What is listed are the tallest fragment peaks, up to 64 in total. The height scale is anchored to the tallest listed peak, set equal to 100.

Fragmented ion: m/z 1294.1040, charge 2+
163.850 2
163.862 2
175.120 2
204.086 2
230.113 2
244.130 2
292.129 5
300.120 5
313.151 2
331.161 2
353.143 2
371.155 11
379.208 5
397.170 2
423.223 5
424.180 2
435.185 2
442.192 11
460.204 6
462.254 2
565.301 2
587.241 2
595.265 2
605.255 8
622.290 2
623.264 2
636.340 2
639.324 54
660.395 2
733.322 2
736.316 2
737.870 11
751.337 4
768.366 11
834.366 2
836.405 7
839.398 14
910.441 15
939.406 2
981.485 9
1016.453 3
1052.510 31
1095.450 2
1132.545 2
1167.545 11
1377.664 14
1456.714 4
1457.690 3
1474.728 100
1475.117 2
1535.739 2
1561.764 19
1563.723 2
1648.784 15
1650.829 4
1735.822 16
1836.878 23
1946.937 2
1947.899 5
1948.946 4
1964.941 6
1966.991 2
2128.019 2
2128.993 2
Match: ESTAAYQTSSSPPIDAAAAEPYGFR
Match confidence: confident, 99%
Calculated monoisotopic mass: 2586.1874 Da
Precursor mass error: +2.3 ppm
Matched intensity: 89%
Bonds covered: 17 of 24
Species: Rattus norvegicus
Fragment assignments: 1474.728 y14+, 639.324 y5+, 1052.510 y10+, 1836.878 y18+, 1561.764 y15+, 1735.822 y17+, 910.441 y8+, 1648.784 y16+, 1377.664 y13+, 839.398 y7+, 442.192 b5-H2O+, 371.155 b4-H2O+, 768.366 y6+, 1167.545 y11+, 737.870 y14++, 981.485 y9+, 605.255 b6-H2O+, 460.204 b5+, 1964.941 y19+, 292.129 internal YQ, 300.120 b3-H2O+, 1947.899 y19-NH3+, 423.223 internal PPID, 379.208 y3+, 751.337 b7+, 1456.714 y14-H2O+, 1457.690 y14-NH3+, 565.301 internal PPIDAA, 622.290 y5-NH3+, 331.161 internal STAA, 244.130 internal TAA, 2128.019 y20+, 230.113 internal QT, 733.322 b7-H2O+, 834.366 b8-H2O+, 939.406 b9+, 1095.450 b11-H2O+, 175.120 y1+, 1946.937 y19-H2O+, 623.264 b6+

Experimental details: The sample material stems from Rattus norvegicus. Experimental condition: material: beta cell line (insulinoma cells); extract: anti-FLAG co-immunoprecipitate, on-bead tryptic digest. Digestion protease: trypsin. Recorded with HCD fragmentation (instrument: Q Exactive).